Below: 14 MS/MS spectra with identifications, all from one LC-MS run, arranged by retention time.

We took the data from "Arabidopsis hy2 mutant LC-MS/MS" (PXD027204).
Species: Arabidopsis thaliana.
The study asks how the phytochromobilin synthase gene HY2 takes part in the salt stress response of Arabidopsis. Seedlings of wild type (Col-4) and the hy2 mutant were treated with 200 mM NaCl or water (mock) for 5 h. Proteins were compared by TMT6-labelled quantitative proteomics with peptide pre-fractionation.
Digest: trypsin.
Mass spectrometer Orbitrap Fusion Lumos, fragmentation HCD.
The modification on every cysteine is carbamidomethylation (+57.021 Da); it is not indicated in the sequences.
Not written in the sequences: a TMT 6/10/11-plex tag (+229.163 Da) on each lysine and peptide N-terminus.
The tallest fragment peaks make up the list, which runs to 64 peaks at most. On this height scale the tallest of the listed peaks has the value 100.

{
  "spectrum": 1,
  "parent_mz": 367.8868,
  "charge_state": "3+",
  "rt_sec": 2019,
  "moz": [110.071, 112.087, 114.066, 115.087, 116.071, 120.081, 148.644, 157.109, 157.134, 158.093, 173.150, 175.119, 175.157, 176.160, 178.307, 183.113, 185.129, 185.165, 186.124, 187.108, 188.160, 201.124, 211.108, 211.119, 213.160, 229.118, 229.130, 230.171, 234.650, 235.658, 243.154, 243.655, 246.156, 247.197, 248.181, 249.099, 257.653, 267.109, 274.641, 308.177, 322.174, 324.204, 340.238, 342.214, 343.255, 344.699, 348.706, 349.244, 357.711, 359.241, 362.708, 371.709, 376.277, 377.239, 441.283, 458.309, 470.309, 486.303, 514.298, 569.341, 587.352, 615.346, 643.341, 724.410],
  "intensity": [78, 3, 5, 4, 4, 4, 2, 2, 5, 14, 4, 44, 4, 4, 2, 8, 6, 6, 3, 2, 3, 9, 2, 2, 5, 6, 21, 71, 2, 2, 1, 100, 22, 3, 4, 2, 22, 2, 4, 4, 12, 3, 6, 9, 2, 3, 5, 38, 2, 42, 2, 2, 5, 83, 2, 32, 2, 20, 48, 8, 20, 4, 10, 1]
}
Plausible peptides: {"FHEVLAR with an M+1 precursor": "good"}
Bond coverage: 6 of 6
Measured neutral mass: 1100.639 Da (M+1 peak)
Order not fixed by the main ion series: none
Fragment matches: y1 at 175.119; y2 at 246.156; y3 at 359.241; y4 at 458.309; y5 at 587.352; y6 at 724.410; y6^2 at 362.708; b1 at 377.239; b2 at 514.298; b2^2 at 257.653; b3 at 643.341; b3^2 at 322.174; b4^2 at 371.709; y1-H2O at 157.109; y1-NH3 at 158.093; y2-NH3 at 229.130; y3-NH3 at 342.214; y4-NH3 at 441.283; y5-H2O at 569.341; a1 at 349.244; a2 at 486.303; a3 at 615.346; int(LA-CO) at 157.134; int(LA) at 185.129; int(VL-CO) at 185.165; int(EV-CO) at 201.124; int(EV-H2O) at 211.108; int(VL) at 213.160; int(EV) at 229.118; int(HE-H2O) at 249.099; int(HE) at 267.109; imm(H) at 110.071; imm(R-NH3) at 112.087; imm(F) at 120.081; tag ion at 230.171

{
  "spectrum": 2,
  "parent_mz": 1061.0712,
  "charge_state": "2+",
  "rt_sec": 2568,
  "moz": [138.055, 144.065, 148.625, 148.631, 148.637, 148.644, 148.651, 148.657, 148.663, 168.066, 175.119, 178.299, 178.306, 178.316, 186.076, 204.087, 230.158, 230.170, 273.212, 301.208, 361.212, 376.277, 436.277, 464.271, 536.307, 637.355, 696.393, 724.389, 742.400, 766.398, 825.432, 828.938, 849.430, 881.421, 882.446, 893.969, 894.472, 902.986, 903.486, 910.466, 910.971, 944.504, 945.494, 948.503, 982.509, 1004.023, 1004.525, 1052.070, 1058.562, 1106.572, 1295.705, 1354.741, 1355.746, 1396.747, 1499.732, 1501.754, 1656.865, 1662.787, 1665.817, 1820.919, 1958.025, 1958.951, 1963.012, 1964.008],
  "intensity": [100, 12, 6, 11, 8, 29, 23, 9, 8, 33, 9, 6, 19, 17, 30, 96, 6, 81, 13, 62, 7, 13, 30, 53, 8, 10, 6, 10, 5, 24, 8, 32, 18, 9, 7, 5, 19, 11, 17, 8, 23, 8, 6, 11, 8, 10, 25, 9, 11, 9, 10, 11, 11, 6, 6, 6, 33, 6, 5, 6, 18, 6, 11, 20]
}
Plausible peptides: {"AYPYTGKDETCK with an M+1 precursor": "firm"}
Bond coverage: 10 of 11
Measured neutral mass: 2120.128 Da (M+1 peak)
Order not fixed by the main ion series: P3-Y4
Fragment matches: y1 at 376.277; y2 at 536.307; y3 at 637.355; y4 at 766.398; y5 at 881.421; y7 at 1295.705; y8 at 1396.747; y10 at 1656.865; y10^2 at 828.938; y11^2 at 910.466; b1 at 301.208; b2 at 464.271; b4 at 724.389; b5 at 825.432; b6 at 882.446; b8 at 1354.741; b9^2 at 742.400; a1 at 273.212; a2 at 436.277; a4 at 696.393; parent-NH3^2 at 1052.070; tag ion at 230.170; y11^2 iso1 at 910.971; b8 iso1 at 1355.746

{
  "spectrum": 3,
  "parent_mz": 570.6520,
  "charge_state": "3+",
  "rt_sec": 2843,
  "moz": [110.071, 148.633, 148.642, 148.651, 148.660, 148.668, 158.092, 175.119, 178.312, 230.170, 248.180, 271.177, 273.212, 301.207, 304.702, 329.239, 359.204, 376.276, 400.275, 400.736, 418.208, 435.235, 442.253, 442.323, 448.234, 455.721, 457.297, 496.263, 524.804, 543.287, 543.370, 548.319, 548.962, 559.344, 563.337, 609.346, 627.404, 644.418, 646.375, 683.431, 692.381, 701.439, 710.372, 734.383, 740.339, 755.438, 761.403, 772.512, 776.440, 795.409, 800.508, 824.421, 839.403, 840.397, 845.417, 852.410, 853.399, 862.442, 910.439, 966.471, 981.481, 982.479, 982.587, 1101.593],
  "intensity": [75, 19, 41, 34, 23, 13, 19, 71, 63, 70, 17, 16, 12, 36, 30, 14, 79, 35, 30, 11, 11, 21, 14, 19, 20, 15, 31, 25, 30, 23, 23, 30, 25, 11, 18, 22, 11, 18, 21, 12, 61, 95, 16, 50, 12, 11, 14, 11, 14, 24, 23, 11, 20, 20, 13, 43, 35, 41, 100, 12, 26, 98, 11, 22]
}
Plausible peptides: {"VLTTGVN(deam)GELHPSR": "good"}
Bond coverage: 11 of 13
Measured neutral mass: 1708.934 Da
Order not fixed by the main ion series: G8-E9, P12-S13
Fragment matches: y1 at 175.119; y3 at 359.204; y4 at 496.263; y5 at 609.346; y7 at 795.409; y8 at 910.439; y8^2 at 455.721; b1 at 329.239; b2 at 442.323; b3 at 543.370; b4 at 644.418; b5 at 701.439; b6 at 800.508; b9 at 1101.593; y1-NH3 at 158.092; b5-H2O at 683.431; a6 at 772.512; int(LHPS) at 435.235; imm(H) at 110.071; tag ion at 230.170

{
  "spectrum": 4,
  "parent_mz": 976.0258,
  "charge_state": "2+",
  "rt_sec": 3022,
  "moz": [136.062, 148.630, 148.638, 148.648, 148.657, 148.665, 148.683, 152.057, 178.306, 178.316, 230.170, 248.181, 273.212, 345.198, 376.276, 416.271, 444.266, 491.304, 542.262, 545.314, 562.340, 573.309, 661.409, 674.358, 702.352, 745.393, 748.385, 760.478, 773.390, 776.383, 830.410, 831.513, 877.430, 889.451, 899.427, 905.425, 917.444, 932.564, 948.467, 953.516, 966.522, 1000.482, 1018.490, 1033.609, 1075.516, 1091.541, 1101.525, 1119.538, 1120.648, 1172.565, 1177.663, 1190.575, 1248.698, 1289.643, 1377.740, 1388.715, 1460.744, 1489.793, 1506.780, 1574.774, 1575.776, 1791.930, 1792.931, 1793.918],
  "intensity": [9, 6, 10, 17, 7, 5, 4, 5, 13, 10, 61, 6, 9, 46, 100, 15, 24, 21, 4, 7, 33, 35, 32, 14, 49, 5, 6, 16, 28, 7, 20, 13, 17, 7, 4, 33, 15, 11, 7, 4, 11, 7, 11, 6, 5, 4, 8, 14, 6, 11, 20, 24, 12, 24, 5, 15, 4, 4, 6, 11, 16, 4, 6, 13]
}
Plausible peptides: {"DVEEAGSTTAVVADK with an M+1 precursor": "firm"}
Bond coverage: 14 of 14
Measured neutral mass: 1950.037 Da (M+1 peak)
Order not fixed by the main ion series: none
Fragment matches: y1 at 376.276; y2 at 491.304; y3 at 562.340; y4 at 661.409; y5 at 760.478; y6 at 831.513; y7 at 932.564; y8 at 1033.609; y9 at 1120.648; y10 at 1177.663; y11 at 1248.698; y12 at 1377.740; y13 at 1506.780; b1 at 345.198; b2 at 444.266; b3 at 573.309; b4 at 702.352; b5 at 773.390; b6 at 830.410; b7 at 917.444; b8 at 1018.490; b9 at 1119.538; b10 at 1190.575; b11 at 1289.643; b12 at 1388.715; b14 at 1574.774; b7-H2O at 899.427; b8-H2O at 1000.482; b9-H2O at 1101.525; b10-H2O at 1172.565; a2 at 416.271; a3 at 545.314; a4 at 674.358; a5 at 745.393; a7 at 889.451; a9 at 1091.541; parent-H2O^2 at 966.522; tag ion at 230.170; b14 iso1 at 1575.776

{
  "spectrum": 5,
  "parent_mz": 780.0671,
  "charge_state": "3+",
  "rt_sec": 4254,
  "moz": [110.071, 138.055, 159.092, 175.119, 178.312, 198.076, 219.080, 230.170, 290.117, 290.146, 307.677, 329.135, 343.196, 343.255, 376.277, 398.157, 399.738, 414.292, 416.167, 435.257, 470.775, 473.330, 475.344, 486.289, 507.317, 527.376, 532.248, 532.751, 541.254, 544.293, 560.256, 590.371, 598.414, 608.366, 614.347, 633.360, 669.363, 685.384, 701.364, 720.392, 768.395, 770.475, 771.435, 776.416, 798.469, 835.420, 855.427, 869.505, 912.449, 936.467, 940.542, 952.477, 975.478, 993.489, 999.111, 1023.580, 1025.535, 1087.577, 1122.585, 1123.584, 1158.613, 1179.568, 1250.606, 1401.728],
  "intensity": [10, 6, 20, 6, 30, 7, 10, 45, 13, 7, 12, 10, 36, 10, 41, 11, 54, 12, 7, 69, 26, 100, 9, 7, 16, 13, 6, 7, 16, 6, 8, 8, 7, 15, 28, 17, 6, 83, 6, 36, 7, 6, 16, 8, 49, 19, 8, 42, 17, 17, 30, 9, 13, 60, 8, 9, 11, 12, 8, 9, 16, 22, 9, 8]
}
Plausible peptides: {"AGGAQAIAAM(ox)AWGTDSCPK with an M+1 precursor": "firm"}
Bond coverage: 15 of 18
Measured neutral mass: 2337.179 Da (M+1 peak)
Order not fixed by the main ion series: A1-A4
Fragment matches: y1 at 376.277; y2 at 473.330; y3 at 633.360; y4 at 720.392; y5 at 835.420; y6 at 936.467; y7 at 993.489; y8 at 1179.568; y9 at 1250.606; b4 at 486.289; b5 at 614.347; b6 at 685.384; b7 at 798.469; b8 at 869.505; b9 at 940.542; b10 at 1087.577; b11 at 1158.613; b13 at 1401.728; y7-H2O at 975.478; b10-CH4SO at 1023.580; a7 at 770.475; int(AM(ox)) at 219.080; int(AAM(ox)) at 290.117; imm(W) at 159.092; tag ion at 230.170

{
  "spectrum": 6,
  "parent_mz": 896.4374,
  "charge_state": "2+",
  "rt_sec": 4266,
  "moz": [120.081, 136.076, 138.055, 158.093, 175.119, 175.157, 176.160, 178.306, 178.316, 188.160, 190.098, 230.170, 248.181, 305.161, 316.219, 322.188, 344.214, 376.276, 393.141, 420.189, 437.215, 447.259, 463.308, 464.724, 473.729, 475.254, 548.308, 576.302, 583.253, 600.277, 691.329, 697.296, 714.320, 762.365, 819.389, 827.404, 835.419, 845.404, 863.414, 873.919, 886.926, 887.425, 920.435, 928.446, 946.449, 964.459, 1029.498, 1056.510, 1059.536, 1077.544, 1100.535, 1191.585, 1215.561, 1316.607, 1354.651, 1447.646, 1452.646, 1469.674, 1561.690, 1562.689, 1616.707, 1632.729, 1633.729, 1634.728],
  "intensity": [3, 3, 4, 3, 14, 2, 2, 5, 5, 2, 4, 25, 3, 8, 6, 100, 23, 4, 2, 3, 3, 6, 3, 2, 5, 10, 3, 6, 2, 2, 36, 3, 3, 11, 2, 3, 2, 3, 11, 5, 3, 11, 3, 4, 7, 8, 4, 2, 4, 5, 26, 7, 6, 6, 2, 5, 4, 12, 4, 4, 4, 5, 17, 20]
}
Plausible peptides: {"NMTDATTLNYDFR with an M+1 precursor": "firm"}
Bond coverage: 12 of 12
Measured neutral mass: 1790.860 Da (M+1 peak)
Order not fixed by the main ion series: none
Fragment matches: y1 at 175.119; y2 at 322.188; y3 at 437.215; y4 at 600.277; y5 at 714.320; y6 at 827.404; y7 at 928.446; y7^2 at 464.724; y8 at 1029.498; y9 at 1100.535; y10 at 1215.561; y11 at 1316.607; y12 at 1447.646; b1 at 344.214; b2 at 475.254; b3 at 576.302; b4 at 691.329; b5 at 762.365; b6 at 863.414; b7 at 964.459; b8 at 1077.544; b9 at 1191.585; b10 at 1354.651; b11 at 1469.674; y1-NH3 at 158.093; y2-NH3 at 305.161; y3-NH3 at 420.189; y4-NH3 at 583.253; y5-NH3 at 697.296; b6-H2O at 845.404; b7-H2O at 946.449; b8-H2O at 1059.536; b11-NH3 at 1452.646; a1 at 316.219; a2 at 447.259; a3 at 548.308; a6 at 835.419; parent-H2O^2 at 886.926; parent-NH3^2 at 887.425; int(NYD) at 393.141; imm(F) at 120.081; imm(Y) at 136.076; tag ion at 230.170

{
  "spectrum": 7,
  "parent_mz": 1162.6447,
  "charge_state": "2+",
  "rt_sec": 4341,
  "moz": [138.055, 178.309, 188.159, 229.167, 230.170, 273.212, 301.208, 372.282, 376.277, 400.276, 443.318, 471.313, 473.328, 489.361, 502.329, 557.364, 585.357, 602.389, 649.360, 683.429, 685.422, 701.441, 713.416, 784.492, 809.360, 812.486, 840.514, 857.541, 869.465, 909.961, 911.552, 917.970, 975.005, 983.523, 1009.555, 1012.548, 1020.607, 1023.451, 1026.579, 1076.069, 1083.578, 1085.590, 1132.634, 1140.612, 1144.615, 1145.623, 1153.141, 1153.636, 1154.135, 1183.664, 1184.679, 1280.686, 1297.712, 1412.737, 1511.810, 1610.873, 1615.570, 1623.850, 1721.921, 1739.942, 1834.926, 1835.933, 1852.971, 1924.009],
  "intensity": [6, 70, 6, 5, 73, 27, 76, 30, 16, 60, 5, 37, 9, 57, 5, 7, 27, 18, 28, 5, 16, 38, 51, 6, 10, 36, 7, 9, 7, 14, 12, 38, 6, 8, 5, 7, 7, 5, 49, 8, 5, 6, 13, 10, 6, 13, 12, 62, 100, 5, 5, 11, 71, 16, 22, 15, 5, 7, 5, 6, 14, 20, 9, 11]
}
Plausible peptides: {"AVANQVVDNYYRPDLK with an M+1 precursor": "firm"}
Bond coverage: 14 of 15
Measured neutral mass: 2323.275 Da (M+1 peak)
Order not fixed by the main ion series: P13-D14
Fragment matches: y1 at 376.277; y2 at 489.361; y4 at 701.441; y5 at 857.541; y6 at 1020.607; y7 at 1183.664; y8 at 1297.712; y8^2 at 649.360; y9 at 1412.737; y10 at 1511.810; y11 at 1610.873; y13 at 1852.971; y14 at 1924.009; b1 at 301.208; b2 at 400.276; b3 at 471.313; b4 at 585.357; b5 at 713.416; b6 at 812.486; b7 at 911.552; b8 at 1026.579; b9 at 1140.612; b14 at 1834.926; b14^2 at 917.970; y4-H2O at 683.429; y5-NH3 at 840.514; y8-NH3 at 1280.686; y12-NH3 at 1721.921; b8-NH3 at 1009.555; a1 at 273.212; a2 at 372.282; a3 at 443.318; a4 at 557.364; a5 at 685.422; a6 at 784.492; parent-H2O^2 at 1153.141; parent-NH3^2 at 1153.636; tag ion at 230.170; parent-NH3^2 iso1 at 1154.135; b14 iso1 at 1835.933

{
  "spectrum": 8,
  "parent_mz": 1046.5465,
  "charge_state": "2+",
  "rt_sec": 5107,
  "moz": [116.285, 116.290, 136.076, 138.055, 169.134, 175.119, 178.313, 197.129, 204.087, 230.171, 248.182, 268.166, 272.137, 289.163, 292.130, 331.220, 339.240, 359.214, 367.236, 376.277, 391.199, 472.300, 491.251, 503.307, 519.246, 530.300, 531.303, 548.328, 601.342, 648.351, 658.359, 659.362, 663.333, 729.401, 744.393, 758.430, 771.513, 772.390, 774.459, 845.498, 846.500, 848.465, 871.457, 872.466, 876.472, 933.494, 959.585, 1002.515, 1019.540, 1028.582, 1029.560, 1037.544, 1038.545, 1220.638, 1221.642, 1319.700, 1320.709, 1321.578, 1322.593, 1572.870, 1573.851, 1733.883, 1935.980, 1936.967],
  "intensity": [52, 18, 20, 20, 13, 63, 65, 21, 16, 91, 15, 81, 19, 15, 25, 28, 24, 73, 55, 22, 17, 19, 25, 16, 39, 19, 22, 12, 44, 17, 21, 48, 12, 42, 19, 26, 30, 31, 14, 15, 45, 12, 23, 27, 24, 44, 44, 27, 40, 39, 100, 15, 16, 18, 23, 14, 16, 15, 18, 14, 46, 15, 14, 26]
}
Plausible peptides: {"ECPGVVSCSDILVLSAR with an M+1 precursor": "good"}
Bond coverage: 6 of 16
Measured neutral mass: 2091.078 Da (M+1 peak)
Order not fixed by the main ion series: P3-V5, S7-D10, I11-A16
Fragment matches: y1 at 175.119; y7 at 771.513; y11 at 1220.638; y12 at 1319.700; b1 at 359.214; b2 at 519.246; b5 at 772.390; b6 at 871.457; y14-H2O^2 at 729.401; a1 at 331.220; a2 at 491.251; a5 at 744.393; tag ion at 230.171; b6 iso1 at 872.466; y11 iso1 at 1221.642; y12 iso1 at 1320.709

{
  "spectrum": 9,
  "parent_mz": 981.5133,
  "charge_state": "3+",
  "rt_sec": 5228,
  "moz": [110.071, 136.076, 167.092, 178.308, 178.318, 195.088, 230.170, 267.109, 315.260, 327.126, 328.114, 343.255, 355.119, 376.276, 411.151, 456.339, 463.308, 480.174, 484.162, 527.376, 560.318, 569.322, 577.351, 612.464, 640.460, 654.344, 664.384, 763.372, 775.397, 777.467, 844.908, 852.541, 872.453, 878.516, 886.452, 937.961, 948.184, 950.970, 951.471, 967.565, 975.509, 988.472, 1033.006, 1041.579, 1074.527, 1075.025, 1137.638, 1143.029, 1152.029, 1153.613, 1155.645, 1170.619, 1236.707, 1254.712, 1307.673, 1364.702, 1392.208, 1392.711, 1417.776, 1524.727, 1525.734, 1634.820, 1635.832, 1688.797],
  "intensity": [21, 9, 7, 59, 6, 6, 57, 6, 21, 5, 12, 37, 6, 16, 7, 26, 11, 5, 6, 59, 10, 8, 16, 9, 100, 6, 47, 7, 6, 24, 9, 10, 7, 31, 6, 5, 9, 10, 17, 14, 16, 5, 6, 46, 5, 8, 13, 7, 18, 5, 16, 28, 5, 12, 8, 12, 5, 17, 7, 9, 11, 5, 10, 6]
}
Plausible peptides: {"IIALPDDTSVYCGHEYTLSNSK with an M+1 precursor": "good"}
Bond coverage: 19 of 21
Measured neutral mass: 2941.518 Da (M+1 peak)
Order not fixed by the main ion series: P5-D6, T8-S9
Fragment matches: y1 at 376.276; y2 at 463.308; y3 at 577.351; y4 at 664.384; y5 at 777.467; y6 at 878.516; y7 at 1041.579; y8 at 1170.619; y9 at 1307.673; y9^2 at 654.344; y10 at 1364.702; y11 at 1524.727; b1 at 343.255; b2 at 456.339; b3 at 527.376; b4 at 640.460; b6 at 852.541; b7 at 967.565; b9 at 1155.645; b10 at 1254.712; b11 at 1417.776; b13 at 1634.820; b14^2 at 886.452; b15^2 at 950.970; b9-H2O at 1137.638; b10-H2O at 1236.707; a1 at 315.260; a4 at 612.464; int(GH-CO) at 167.092; int(GH) at 195.088; int(HE) at 267.109; int(PDD) at 328.114; int(CGH) at 355.119; int(CGHE) at 484.162; imm(H) at 110.071; imm(Y) at 136.076; tag ion at 230.170; b15^2 iso1 at 951.471; y11 iso1 at 1525.734; b13 iso1 at 1635.832

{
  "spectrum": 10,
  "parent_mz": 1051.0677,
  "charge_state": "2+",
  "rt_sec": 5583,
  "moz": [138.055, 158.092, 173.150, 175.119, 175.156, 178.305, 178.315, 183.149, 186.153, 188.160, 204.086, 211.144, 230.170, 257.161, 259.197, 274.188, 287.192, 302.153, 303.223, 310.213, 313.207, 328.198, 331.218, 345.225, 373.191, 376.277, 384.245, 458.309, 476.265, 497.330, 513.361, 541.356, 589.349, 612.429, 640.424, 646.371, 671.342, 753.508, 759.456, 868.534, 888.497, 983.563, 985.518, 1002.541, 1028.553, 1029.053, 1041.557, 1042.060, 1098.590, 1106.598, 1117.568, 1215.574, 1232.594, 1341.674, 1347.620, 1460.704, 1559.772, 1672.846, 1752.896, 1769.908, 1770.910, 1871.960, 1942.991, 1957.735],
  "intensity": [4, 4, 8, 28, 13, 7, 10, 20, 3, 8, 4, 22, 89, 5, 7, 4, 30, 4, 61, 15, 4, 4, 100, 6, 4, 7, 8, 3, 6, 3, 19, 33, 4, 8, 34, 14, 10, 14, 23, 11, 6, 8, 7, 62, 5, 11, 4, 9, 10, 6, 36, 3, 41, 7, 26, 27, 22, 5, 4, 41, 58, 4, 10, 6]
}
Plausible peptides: {"TPIVIDDDNELGLMAVR with an M+1 precursor": "firm"}
Bond coverage: 16 of 16
Measured neutral mass: 2100.121 Da (M+1 peak)
Order not fixed by the main ion series: none
Fragment matches: y1 at 175.119; y2 at 274.188; y3 at 345.225; y4 at 476.265; y5 at 589.349; y6 at 646.371; y7 at 759.456; y8 at 888.497; y9 at 1002.541; y10 at 1117.568; y11 at 1232.594; y12 at 1347.620; y13 at 1460.704; y14 at 1559.772; y15 at 1672.846; y16 at 1769.908; b1 at 331.218; b3 at 541.356; b4 at 640.424; b5 at 753.508; b6 at 868.534; b7 at 983.563; b8 at 1098.590; b10 at 1341.674; y1-NH3 at 158.092; y2-NH3 at 257.161; y3-NH3 at 328.198; y9-NH3 at 985.518; y11-NH3 at 1215.574; y16-NH3 at 1752.896; a1 at 303.223; a3 at 513.361; a4 at 612.429; parent-H2O^2 at 1041.557; parent-NH3^2 at 1042.060; int(PI-CO) at 183.149; int(PI) at 211.144; int(GLM) at 302.153; int(PIV) at 310.213; int(GLMA) at 373.191; tag ion at 230.170; y16 iso1 at 1770.910

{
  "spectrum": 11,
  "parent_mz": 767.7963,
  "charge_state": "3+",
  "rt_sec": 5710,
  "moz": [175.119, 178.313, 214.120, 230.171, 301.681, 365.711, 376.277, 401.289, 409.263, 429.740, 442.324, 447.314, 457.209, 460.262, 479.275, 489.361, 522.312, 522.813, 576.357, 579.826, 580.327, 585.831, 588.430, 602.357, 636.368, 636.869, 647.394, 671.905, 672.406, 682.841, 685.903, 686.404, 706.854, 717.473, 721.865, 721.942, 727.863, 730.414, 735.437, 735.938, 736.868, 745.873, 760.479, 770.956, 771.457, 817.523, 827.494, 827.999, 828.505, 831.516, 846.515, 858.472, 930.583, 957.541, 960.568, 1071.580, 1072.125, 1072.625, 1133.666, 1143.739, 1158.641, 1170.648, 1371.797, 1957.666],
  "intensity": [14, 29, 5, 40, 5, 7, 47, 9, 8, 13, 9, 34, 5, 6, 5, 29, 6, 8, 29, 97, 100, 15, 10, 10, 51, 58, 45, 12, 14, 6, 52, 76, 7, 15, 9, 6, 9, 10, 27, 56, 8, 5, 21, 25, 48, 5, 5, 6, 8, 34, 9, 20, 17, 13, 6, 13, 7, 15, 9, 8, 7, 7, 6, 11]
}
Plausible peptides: {"TEKPEDLVVALAEAK with an M+1 precursor": "firm"}
Bond coverage: 12 of 14
Measured neutral mass: 2300.367 Da (M+1 peak)
Order not fixed by the main ion series: T1-E2, P4-E5
Fragment matches: y1 at 376.277; y2 at 447.314; y3 at 576.357; y4 at 647.394; y5 at 760.479; y6 at 831.516; y7 at 930.583; b2 at 460.262; b3 at 817.523; b3^2 at 409.263; b5^2 at 522.312; b6 at 1158.641; b6^2 at 579.826; b7^2 at 636.368; b8^2 at 685.903; b9^2 at 735.437; b10^2 at 770.956; b11^2 at 827.494; tag ion at 230.171; b5^2 iso1 at 522.813; b6^2 iso1 at 580.327; b7^2 iso1 at 636.869; b8^2 iso1 at 686.404; b9^2 iso1 at 735.938; b10^2 iso1 at 771.457; b11^2 iso1 at 827.999; b11^2 iso2 at 828.505

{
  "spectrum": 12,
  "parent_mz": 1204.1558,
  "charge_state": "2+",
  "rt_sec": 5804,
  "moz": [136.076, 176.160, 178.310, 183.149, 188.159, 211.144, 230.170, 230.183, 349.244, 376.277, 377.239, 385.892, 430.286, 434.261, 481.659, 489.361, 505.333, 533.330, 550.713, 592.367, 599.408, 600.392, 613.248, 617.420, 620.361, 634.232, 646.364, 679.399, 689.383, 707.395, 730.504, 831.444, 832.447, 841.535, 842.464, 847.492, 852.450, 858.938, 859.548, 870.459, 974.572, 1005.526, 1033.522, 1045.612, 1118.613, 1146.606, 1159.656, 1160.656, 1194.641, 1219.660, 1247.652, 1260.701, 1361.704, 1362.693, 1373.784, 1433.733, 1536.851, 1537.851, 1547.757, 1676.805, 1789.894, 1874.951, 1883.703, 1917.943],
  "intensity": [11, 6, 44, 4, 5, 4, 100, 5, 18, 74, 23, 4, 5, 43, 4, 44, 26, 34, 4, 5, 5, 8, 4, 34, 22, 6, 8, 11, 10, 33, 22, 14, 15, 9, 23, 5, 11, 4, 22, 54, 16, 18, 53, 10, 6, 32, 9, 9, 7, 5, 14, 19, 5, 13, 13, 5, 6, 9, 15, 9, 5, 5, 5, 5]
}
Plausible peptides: {"FGVSSYYLTNADELQIK with an M+1 precursor": "firm"}
Bond coverage: 16 of 16
Measured neutral mass: 2406.297 Da (M+1 peak)
Order not fixed by the main ion series: none
Fragment matches: y1 at 376.277; y2 at 489.361; y3 at 617.420; y4 at 730.504; y5 at 859.548; y6 at 974.572; y7 at 1045.612; y8 at 1159.656; y9 at 1260.701; y10 at 1373.784; y11 at 1536.851; b1 at 377.239; b2 at 434.261; b3 at 533.330; b4 at 620.361; b5 at 707.395; b6 at 870.459; b7 at 1033.522; b8 at 1146.606; b9 at 1247.652; b10 at 1361.704; b12 at 1547.757; b13 at 1676.805; b14 at 1789.894; b15 at 1917.943; y3-H2O at 599.408; y3-NH3 at 600.392; y5-H2O at 841.535; b5-H2O at 689.383; b6-H2O at 852.450; a1 at 349.244; a3 at 505.333; a4 at 592.367; a5 at 679.399; a6 at 842.464; a7 at 1005.526; a8 at 1118.613; a9 at 1219.660; parent-H2O^2 at 1194.641; imm(Y) at 136.076; tag ion at 230.170; y8 iso1 at 1160.656; y11 iso1 at 1537.851

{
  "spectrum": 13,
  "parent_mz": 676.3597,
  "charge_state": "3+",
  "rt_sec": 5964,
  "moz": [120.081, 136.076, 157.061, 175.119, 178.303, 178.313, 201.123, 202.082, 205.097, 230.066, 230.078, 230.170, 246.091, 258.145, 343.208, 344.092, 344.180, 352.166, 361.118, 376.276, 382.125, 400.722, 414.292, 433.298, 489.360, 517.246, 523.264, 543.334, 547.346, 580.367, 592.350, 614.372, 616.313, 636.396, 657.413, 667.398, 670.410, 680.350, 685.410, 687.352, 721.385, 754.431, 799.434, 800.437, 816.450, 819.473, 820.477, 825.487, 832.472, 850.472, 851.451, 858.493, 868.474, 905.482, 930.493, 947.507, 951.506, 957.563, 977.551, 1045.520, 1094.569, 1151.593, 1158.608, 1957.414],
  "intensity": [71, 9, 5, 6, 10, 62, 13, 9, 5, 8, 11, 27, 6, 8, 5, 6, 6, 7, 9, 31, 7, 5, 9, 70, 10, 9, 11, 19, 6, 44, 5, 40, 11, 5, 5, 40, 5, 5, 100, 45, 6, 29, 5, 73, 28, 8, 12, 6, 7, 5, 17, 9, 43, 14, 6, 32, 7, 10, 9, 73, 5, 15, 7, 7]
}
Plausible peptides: {"ALEAAMNDINSSFGK with an M+1 precursor": "good"}
Bond coverage: 13 of 14
Measured neutral mass: 2026.057 Da (M+1 peak)
Order not fixed by the main ion series: A1-L2
Fragment matches: y1 at 376.276; y2 at 433.298; y3 at 580.367; y4 at 667.398; y5 at 754.431; y6 at 868.474; b2 at 414.292; b3 at 543.334; b4 at 614.372; b5 at 685.410; b6 at 816.450; b7 at 930.493; b8 at 1045.520; b9 at 1158.608; y6-H2O at 850.472; y6-NH3 at 851.451; a5 at 657.413; int(NS) at 202.082; int(FG) at 205.097; int(ND) at 230.078; int(MN) at 246.091; int(MND) at 361.118; imm(F) at 120.081; tag ion at 230.170

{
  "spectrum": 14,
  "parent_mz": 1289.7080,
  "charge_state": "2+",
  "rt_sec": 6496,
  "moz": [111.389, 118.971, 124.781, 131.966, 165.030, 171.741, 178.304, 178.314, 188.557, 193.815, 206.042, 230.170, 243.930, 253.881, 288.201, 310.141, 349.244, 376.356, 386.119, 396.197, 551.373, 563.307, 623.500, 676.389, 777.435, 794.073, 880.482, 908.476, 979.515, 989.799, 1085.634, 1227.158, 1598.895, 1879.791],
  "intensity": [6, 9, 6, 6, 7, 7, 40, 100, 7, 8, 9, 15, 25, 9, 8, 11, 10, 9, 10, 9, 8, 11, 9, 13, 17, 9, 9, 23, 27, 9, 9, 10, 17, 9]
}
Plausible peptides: {"FEGITMAPPDPILGVSEAFK with an M+1 precursor": "good"}
Bond coverage: 5 of 19
Measured neutral mass: 2577.401 Da (M+1 peak)
Order not fixed by the main ion series: F1-G3, P8-K20
Fragment matches: y13 at 1598.895; b3 at 563.307; b4 at 676.389; b5 at 777.435; b6 at 908.476; b7 at 979.515; a1 at 349.244; a6 at 880.482; int(PPD) at 310.141; tag ion at 230.170